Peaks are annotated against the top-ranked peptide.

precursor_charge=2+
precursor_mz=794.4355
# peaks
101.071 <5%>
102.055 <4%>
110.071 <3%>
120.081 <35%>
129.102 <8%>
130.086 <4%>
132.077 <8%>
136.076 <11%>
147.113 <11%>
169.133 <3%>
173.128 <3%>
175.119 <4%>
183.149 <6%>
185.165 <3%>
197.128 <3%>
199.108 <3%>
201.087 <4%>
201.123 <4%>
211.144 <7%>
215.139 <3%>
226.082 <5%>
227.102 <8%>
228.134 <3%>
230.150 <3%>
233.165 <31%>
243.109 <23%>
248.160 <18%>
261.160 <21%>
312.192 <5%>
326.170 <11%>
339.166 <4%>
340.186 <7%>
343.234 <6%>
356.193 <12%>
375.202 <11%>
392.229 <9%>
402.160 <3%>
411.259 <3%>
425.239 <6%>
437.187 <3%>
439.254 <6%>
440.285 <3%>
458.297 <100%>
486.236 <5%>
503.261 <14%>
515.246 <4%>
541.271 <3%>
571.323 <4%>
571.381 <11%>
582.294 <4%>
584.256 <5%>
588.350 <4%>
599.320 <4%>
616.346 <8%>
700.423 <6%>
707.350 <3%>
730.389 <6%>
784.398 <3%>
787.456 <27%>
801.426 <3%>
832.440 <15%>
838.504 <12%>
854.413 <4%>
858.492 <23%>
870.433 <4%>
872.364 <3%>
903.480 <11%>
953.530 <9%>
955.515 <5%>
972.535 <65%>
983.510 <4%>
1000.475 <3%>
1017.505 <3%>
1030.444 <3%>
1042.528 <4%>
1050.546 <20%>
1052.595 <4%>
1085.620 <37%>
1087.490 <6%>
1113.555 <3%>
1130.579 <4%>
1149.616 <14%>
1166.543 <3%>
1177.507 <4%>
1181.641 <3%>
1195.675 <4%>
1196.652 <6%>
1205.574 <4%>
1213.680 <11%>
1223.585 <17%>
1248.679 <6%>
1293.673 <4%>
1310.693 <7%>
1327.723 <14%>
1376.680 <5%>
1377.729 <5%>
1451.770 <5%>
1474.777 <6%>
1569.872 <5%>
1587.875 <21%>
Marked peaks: {"147.11": "y1 +K", "248.16": "y2 +T", "458.30": "y4 +PI", "571.38": "y5 +I", "700.42": "y6 +E", "787.46": "y7 +S", "858.49": "y8 +A", "972.54": "y9 +N", "1085.62": "y10 +L", "1213.68": "y11 +Q", "1327.72": "y12 +N", "261.16": "b2 +FL", "375.20": "b3 +N", "503.26": "b4 +Q", "616.35": "b5 +L", "730.39": "b6 +N", "801.43": "b7 +A", "1017.51": "b9 +SE", "1130.58": "b10 +I", "129.10": "y1-H2O", "130.09": "y1-NH3", "230.15": "y2-H2O", "343.23": "y3-H2O", "440.29": "y4-H2O", "955.52": "y9-NH3", "1195.68": "y11-H2O", "1196.65": "y11-NH3", "1310.69": "y12-NH3", "486.24": "b4-NH3", "599.32": "b5-NH3", "784.40": "b7-NH3", "1000.48": "b9-NH3", "1113.56": "b10-NH3", "233.17": "a2", "588.35": "a5", "1587.88": "prec", "183.15": "IP-CO internal", "197.13": "IT-H2O internal", "211.14": "IP internal", "215.14": "IT internal", "228.13": "LN internal", "243.11": "NQ internal", "312.19": "PIT internal", "340.19": "EIP internal", "356.19": "LNQ internal", "402.16": "NASE internal", "101.07": "immonium Q", "102.06": "immonium E", "120.08": "immonium F"}
Suggested sequence: FLNQLNASEIPITK, probability 90%
Backbone bonds with an ion: 11 of 13
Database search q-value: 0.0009

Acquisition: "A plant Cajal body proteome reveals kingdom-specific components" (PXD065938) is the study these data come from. Organism: Nicotiana benthamiana. Conditions of this sample: material: leaf nuclear fractions and isolated Cajal bodies; extract: fluorescence-activated sorted nuclei and particles, crosslink reversed; method: label-free, Orbitrap Exploris 480, top20 HCD; pooled peak list. Cleaved with trypsin. Where isotope peaks gave a fragment's charge, it was converted to its singly charged m/z.